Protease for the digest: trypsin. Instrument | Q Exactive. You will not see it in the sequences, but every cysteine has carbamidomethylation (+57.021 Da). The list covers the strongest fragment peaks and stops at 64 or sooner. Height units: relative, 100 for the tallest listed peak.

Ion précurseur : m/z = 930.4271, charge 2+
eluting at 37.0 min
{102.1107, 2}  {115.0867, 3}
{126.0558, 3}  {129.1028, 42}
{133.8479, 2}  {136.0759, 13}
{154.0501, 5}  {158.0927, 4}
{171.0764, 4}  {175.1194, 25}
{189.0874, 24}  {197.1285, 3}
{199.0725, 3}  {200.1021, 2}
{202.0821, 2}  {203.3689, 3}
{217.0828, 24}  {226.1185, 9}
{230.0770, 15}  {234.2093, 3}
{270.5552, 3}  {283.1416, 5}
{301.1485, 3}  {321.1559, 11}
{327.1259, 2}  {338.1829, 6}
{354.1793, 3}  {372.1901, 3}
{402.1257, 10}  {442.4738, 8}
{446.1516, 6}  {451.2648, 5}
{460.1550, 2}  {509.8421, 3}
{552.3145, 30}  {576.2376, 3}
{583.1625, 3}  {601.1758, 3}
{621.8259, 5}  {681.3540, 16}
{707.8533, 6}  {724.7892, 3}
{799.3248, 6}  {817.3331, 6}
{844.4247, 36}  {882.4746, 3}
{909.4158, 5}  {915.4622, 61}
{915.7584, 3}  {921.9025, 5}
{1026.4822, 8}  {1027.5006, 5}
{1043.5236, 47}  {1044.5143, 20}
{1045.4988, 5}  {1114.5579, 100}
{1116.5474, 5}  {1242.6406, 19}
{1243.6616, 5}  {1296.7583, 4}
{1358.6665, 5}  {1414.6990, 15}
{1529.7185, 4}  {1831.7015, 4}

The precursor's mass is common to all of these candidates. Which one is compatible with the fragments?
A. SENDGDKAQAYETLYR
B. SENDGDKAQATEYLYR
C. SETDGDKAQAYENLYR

SENDGDKAQAYETLYR, choice A.

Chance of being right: 99%
Fragment matches: 175.1194 is y1, 338.1829 is y2, 451.2648 is y3, 552.3145 is y4, 681.3540 is y5, 844.4247 is y6, 915.4622 is y7, 1043.5236 is y8, 1114.5579 is y9, 1242.6406 is y10, 621.8259 is y10 2+, 1414.6990 is y12, 707.8533 is y12 2+, 1529.7185 is y13, 217.0828 is b2, 446.1516 is b4, 817.3331 is b8, 158.0927 is y1-NH3, 321.1559 is y2-NH3, 1026.4822 is y8-NH3, 199.0725 is b2-H2O, 601.1758 is b6-NH3, 799.3248 is b8-H2O, 189.0874 is a2, 921.9025 is p-NH3 2+, 200.1021 is internal AQ, 202.0821 is internal ND-CO, 230.0770 is internal ND, 301.1485 is internal GDK, 372.1901 is internal GDKA, 402.1257 is internal NDGD, 136.0759 is imm. Y